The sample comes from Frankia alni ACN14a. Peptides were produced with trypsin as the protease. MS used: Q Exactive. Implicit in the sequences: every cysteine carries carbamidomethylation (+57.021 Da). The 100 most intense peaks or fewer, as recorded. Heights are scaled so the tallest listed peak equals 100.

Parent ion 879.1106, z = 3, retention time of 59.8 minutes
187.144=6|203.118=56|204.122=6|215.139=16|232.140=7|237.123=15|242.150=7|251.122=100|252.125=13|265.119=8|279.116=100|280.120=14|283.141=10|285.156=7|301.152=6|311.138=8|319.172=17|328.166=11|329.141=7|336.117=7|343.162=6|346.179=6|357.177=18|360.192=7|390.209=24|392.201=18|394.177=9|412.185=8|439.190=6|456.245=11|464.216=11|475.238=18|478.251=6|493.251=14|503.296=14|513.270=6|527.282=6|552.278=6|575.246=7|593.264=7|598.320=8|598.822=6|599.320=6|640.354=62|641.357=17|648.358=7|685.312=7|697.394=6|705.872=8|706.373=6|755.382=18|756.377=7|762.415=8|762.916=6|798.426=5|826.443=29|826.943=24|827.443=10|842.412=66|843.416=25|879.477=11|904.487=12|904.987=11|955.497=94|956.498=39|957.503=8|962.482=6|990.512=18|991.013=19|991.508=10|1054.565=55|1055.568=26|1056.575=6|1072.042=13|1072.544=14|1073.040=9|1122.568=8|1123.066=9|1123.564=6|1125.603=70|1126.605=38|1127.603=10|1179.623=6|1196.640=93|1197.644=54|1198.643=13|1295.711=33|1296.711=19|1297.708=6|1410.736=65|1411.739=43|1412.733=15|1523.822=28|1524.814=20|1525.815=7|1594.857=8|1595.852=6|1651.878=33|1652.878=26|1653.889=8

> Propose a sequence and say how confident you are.
FMLTYGDGVGAIDVAAVLSDHLASGR
Confidence: confident, 99%

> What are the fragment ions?
internal-LT-CO = 187.14, internal-LT = 215.14, y2+ = 232.14, internal-TY-CO = 237.12, internal-GAI = 242.15, a2+ = 251.12, a2+ iso1 = 252.13, internal-TY = 265.12, b2+ = 279.12, b2+ iso1 = 280.12, internal-GVGA = 285.16, y3+ = 319.17, internal-YGD = 336.12, internal-MLT = 346.18, internal-GAID = 357.18, y4+ = 390.21, b3+ = 392.20, b4-H2O+ = 475.24, y9++ = 478.25, b4+ = 493.25, y5+ = 503.30, y6+ = 640.35, y6+ iso1 = 641.36, y13++ = 648.36, y14++ = 705.87, y14++ iso1 = 706.37, y7+ = 755.38, y15++ = 762.42, y15++ iso1 = 762.92, y17++ = 826.44, y17++ iso1 = 826.94, y17++ iso2 = 827.44, y8+ = 842.41, y8+ iso1 = 843.42, y19++ = 904.49, y19++ iso1 = 904.99, y9+ = 955.50, y9+ iso1 = 956.50, y9+ iso2 = 957.50, y21++ = 990.51, y21++ iso1 = 991.01, y21++ iso2 = 991.51, y10+ = 1054.57, y10+ iso1 = 1055.57, y10+ iso2 = 1056.58, y22++ = 1072.04, y22++ iso1 = 1072.54, y22++ iso2 = 1073.04, y23++ = 1122.57, y23++ iso1 = 1123.07, y23++ iso2 = 1123.56, y11+ = 1125.60, y11+ iso1 = 1126.61, y11+ iso2 = 1127.60, y12-NH3+ = 1179.62, y12+ = 1196.64, y12+ iso1 = 1197.64, y12+ iso2 = 1198.64, y13+ = 1295.71, y13+ iso1 = 1296.71, y13+ iso2 = 1297.71, y14+ = 1410.74, y14+ iso1 = 1411.74, y14+ iso2 = 1412.73, y15+ = 1523.82, y15+ iso1 = 1524.81, y15+ iso2 = 1525.82, y16+ = 1594.86, y16+ iso1 = 1595.85, y17+ = 1651.88, y17+ iso1 = 1652.88, y17+ iso2 = 1653.89

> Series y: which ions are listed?
y2, y3, y4, y5, y6, y7, y8, y9, y10, y11, y12, y13, y14, y15, y16, y17, y19, y21, y22 and y23.

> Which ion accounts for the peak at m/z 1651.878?
The ion y17+ gives the peak at m/z 1651.878; it corresponds to the last 17 residues (GAIDVAAVLSDHLASGR), charge 1+.

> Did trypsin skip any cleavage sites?
No missed sites.